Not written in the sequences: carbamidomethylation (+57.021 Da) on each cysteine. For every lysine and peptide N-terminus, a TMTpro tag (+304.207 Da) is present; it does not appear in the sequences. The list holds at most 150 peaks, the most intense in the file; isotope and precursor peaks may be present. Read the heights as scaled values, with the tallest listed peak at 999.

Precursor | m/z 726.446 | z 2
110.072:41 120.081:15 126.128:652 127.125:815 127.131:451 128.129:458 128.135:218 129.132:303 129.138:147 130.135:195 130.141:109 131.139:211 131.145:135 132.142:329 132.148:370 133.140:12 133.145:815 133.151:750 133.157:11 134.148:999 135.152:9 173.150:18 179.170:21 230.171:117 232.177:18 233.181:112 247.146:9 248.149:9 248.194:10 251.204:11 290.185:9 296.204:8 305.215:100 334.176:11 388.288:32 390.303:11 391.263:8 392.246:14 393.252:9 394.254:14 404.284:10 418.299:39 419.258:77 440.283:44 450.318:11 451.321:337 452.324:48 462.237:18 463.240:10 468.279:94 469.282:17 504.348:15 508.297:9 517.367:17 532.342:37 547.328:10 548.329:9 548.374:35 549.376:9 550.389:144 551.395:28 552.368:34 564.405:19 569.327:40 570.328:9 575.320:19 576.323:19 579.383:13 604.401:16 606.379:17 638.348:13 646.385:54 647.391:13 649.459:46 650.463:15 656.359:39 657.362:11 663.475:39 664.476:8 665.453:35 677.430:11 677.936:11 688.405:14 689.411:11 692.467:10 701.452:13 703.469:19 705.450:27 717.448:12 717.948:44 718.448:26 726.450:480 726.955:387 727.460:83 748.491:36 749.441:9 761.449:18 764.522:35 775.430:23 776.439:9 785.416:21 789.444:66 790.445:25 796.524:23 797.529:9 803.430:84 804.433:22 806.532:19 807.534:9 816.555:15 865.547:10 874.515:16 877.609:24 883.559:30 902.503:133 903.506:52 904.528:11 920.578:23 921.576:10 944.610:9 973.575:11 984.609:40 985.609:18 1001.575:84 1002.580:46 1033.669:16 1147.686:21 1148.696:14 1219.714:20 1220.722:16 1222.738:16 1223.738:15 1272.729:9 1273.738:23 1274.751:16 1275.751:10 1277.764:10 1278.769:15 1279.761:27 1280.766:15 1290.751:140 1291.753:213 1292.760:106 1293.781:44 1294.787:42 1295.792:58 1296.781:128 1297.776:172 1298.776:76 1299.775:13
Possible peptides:
* YTSFVVK (confidence 0.99)
Modifications: only the fixed ones | Theoretical neutral mass: 1450.8681 Da | Explained intensity: 68% | Bonds covered: 6 of 6 | Measured neutral mass: 1450.877 Da | Termini: one end was not made by the enzyme
Matched peaks:
| m/z | ion |
|---|---|
| 134.148 | reporter |
| 127.125 | reporter |
| 133.145 | reporter |
| 133.151 | reporter |
| 126.128 | reporter |
| 128.129 | reporter |
| 127.131 | reporter |
| 132.148 | reporter |
| 451.321 | y1 |
| 132.142 | reporter |
| 129.132 | reporter |
| 128.135 | reporter |
| 131.139 | reporter |
| 130.135 | reporter |
| 129.138 | reporter |
| 550.389 | y2 |
| 131.145 | reporter |
| 902.503 | b5 |
| 130.141 | reporter |
| 305.215 | cleaved tag |
| 468.279 | b1 |
| 803.430 | b4 |
| 903.506 | b5 isotope |
| 452.324 | y1 isotope |
| 649.459 | y3 |
| 440.283 | a1 |
| 984.609 | y6 |
| 569.327 | b2 |
| 656.359 | b3 |
| 883.559 | y5 |
| 551.395 | y2 isotope |
| 775.430 | a4 |
| 796.524 | y4 |
| 804.433 | b4 isotope |
| 785.416 | b4-H2O |
| 985.609 | y6 isotope |
| 469.282 | b1 isotope |
| 120.081 | Imm-F |
| 650.463 | y3 isotope |
| 638.348 | b3-H2O |
| 133.140 | reporter |
| 657.362 | b3 isotope |
| 334.176 | int(SFV) |
| 133.157 | reporter |
| 865.547 | y5-H2O |
| 570.328 | b2 isotope |
| 797.529 | y4 isotope |
| 135.152 | reporter |
| 776.439 | a4 isotope |

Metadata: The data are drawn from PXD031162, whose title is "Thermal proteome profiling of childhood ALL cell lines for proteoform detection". Species sampled: Homo sapiens. Sample conditions: material: cells; health: childhood B cell precursor acute lymphoblastic leukemia; extract: soluble protein after heat treatment; fraction: 57. The protease used was trypsin. For these measurements the instrument was Q Exactive HF and fragmentation was done by HCD.